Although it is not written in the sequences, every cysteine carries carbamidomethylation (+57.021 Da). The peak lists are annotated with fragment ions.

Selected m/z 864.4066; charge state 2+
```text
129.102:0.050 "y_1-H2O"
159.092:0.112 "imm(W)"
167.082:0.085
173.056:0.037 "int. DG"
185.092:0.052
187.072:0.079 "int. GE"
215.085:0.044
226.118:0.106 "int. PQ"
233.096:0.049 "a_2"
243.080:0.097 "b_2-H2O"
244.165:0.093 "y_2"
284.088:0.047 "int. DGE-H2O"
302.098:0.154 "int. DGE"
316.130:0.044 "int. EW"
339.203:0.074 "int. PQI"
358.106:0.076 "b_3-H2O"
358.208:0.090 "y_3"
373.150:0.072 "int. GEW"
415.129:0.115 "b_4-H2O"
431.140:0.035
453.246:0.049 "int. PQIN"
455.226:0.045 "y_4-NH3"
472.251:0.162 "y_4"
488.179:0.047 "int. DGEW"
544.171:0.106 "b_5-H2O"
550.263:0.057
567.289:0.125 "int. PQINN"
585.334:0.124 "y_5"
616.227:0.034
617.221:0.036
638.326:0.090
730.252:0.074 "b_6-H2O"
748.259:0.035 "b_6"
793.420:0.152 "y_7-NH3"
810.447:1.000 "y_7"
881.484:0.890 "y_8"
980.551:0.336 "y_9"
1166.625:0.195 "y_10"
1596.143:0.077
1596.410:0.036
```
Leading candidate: EMDGEWVAPQINNPK (0.99)
Modifications: none | Elemental formula: C75H114N20O25S | Theoretical neutral mass: 1726.7985 Da | Explained intensity: 89% | Backbone bonds with an ion: 8 of 14 | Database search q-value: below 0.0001 | Protein: SmIrV1 protein (Q04702) | Position in protein: 323-337 | Organism: Schistosoma mansoni

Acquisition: The sample derives from Schistosoma mansoni. For digestion, trypsin was used.